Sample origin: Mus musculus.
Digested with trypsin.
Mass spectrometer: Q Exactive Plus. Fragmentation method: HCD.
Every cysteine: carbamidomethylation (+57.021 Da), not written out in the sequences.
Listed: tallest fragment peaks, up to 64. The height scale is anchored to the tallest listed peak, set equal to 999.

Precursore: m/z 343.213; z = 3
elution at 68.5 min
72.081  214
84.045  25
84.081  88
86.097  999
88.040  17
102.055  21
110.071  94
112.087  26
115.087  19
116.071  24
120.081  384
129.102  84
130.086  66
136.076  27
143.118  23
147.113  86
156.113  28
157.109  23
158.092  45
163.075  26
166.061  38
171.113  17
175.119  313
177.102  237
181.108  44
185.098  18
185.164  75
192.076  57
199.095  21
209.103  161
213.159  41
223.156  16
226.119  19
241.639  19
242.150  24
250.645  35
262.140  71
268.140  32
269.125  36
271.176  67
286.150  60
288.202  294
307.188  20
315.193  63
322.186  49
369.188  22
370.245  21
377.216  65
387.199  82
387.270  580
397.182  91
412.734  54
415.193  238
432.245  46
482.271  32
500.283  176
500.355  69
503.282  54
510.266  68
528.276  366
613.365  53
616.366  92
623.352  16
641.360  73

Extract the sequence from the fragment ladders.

Charge 3+ and m/z 343.213 put the neutral mass of the precursor at 1026.617 Da.

Stepping through the y ions from the C-terminus, beginning from water plus a proton (19.018):
y1 175.119: +156.101 = R
y2 288.202: +113.083 = L/I
y3 387.270: +99.068 = V
y4 500.355: +113.085 = L/I
What remains between the final y ion and the whole peptide (MH+)? 527.27 = an unresolved gap

b ions: N-terminus first, starting mass one proton (1.007):
b2 286.150: +285.143 = a gap that may be E + R, or V + W (this step gives no order)
b3 415.193: +129.043 = E
b4 528.276: +113.083 = L/I
b5 641.360: +113.084 = L/I
MH+ minus water minus the last b ion: 368.25 = an unresolved gap

Putting the steps together: <gap 285.143>ELLVLR. This is not a full sequence. Leu and Ile weigh the same, so both are written L.

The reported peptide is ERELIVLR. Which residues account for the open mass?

The gap of 285.143 is ER, calculated 285.144.
Peptide mass: 1026.619 Da (calculated).

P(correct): 99%
Matched peaks:
immonium V	72.081
immonium E-H2O	84.045
immonium L/I	86.097
a1	102.055
immonium R-NH3	112.087
y1-H2O	157.109
y1-NH3	158.092
y1	175.119
internal IV-CO	185.164
b3-H2O^2+	199.095
internal IV	213.159
b2-H2O	268.140
b2-NH3	269.125
y2-NH3	271.176
b2	286.150
y2	288.202
y3-NH3	370.245
a3	387.199
y3	387.270
b3-H2O	397.182
b3	415.193
a4	500.283
y4	500.355
b4-H2O	510.266
b4	528.276
a5	613.365
b5-H2O	623.352
b5	641.360